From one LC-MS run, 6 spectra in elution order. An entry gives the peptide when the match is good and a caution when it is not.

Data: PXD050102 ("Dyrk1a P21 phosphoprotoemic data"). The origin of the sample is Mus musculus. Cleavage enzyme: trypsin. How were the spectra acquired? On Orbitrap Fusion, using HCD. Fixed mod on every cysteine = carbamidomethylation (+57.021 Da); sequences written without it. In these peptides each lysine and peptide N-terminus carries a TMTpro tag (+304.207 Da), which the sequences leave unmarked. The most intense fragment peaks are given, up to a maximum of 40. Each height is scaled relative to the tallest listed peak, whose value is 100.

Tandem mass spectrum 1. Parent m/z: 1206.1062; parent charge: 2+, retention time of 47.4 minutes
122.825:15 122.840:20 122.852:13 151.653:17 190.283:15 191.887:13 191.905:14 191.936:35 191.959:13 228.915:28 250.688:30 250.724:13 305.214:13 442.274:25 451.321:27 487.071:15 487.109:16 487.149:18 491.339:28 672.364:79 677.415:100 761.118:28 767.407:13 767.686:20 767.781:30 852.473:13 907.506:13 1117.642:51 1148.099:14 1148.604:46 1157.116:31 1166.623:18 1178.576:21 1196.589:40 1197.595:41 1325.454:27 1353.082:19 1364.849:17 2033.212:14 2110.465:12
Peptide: HTEPNETT(ph)PLTEPEK
Estimated confidence: likely
Competing matches: HTEPNET(ph)TPLTEPEK - long shot
Peak identities under the best match:
y1 451.321
y3 677.415
y5 907.506
y7 1117.642
b1 442.274
b3 672.364
b8-H3PO4 1196.589
parent-H3PO4^2+ 1157.116
parent-NH3^2+ 1197.595
whole tag 305.214

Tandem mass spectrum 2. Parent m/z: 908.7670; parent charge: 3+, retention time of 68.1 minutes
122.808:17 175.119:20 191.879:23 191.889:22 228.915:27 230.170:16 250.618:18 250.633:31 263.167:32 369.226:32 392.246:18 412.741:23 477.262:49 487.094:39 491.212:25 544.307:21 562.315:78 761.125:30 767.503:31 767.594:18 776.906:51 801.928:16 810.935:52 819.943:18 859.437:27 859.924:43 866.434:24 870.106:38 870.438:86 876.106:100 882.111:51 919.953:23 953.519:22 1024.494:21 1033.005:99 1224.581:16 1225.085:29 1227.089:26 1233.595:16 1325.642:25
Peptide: SST(ph)PEGNDVAGSLGDEGLERPPR
Estimated confidence: likely
Competing matches: SS(ph)TPEGNDVAGSLGDEGLERPPR - long shot
Peak identities under the best match:
y1 175.119
y3 369.226
y4^2+ 263.167
y7^2+ 412.741
y8 953.519
y8^2+ 477.262
y15^2+ 776.906
y18^2+ 919.953
y20^2+ 1033.005
b1 392.246
y20-NH3^2+ 1024.494
b3-H3PO4 562.315
parent-H3PO4^3+ 876.106

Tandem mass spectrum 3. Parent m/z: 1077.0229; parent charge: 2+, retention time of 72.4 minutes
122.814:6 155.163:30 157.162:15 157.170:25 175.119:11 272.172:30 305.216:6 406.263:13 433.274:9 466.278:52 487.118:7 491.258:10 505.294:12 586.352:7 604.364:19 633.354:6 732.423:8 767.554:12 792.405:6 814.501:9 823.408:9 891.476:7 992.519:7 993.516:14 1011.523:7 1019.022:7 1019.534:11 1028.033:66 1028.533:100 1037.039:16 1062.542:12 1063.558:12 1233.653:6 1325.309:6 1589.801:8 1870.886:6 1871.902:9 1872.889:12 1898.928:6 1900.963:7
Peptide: QTEEVTALASEGS(ph)PPPR
Estimated confidence: very likely
Competing matches: QTEEVTALAS(ph)EGSPPPR - long shot
Peak identities under the best match:
y1 175.119
y2 272.172
y4 466.278
b1 433.274
b4 792.405
b5 891.476
b6 992.519
b7 1063.558
b13-H3PO4 1589.801
parent-H3PO4^2+ 1028.033
whole tag 305.216
parent-H3PO4^2+ M+1 1028.533

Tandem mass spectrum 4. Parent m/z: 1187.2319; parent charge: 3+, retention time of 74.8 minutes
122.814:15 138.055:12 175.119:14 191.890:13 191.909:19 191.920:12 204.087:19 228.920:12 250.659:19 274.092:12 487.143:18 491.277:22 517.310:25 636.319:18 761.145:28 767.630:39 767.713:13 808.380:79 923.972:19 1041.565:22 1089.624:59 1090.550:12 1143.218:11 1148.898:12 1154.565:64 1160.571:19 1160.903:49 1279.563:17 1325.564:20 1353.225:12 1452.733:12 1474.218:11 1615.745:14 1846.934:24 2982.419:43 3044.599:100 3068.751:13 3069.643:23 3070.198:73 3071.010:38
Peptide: DTDAGEGAEEPRT(ph)PPEAPQGEPQALDTLQR
Estimated confidence: toss-up
Peak identities:
y1 175.119
y4 517.310
y9 1041.565
y17 1846.934
y17^2+ 923.972
b3 636.319
b10 1279.563
b13-H3PO4 1615.745
b13-H3PO4^2+ 808.380
parent-H3PO4^3+ 1154.565

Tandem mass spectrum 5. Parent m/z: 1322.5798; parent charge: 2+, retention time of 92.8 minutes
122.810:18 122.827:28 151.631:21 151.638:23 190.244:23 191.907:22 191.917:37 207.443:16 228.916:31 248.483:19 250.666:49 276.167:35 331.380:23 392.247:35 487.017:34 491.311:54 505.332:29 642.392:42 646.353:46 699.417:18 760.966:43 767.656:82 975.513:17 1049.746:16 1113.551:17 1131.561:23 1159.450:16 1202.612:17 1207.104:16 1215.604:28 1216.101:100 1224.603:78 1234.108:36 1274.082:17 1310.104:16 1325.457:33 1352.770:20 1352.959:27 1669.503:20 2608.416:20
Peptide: SLHGEFSAS(ph)DSS(ph)LTDIQETR
Estimated confidence: long shot
Competing matches: SLHGEFS(ph)ASDSS(ph)LTDIQETR - long shot; SLHGEFSAS(ph)DS(ph)SLTDIQETR - long shot; SLHGEFS(ph)ASDS(ph)SLTDIQETR - long shot
Peak identities under the best match:
y2 276.167
y5 646.353
b1 392.247
b2 505.332
b3 642.392
b4 699.417
y10-H3PO4 1131.561
b9-H3PO4 1202.612

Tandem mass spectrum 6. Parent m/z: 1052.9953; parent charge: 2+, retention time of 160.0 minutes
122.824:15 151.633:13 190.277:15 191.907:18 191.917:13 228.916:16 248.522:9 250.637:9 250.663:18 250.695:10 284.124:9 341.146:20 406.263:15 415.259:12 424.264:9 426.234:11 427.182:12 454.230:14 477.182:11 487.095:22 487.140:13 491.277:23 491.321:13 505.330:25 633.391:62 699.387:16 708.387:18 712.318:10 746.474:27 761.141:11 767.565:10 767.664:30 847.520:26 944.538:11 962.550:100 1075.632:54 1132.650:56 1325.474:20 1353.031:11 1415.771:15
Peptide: TVQLTDLGVS(ph)DLEEDS
Estimated confidence: near certain
Peak identities:
b1 406.263
b2 505.330
b3 633.391
b4 746.474
b5 847.520
b6 962.550
b7 1075.632
b8 1132.650
b6-H2O 944.538
b11-H3PO4 1415.771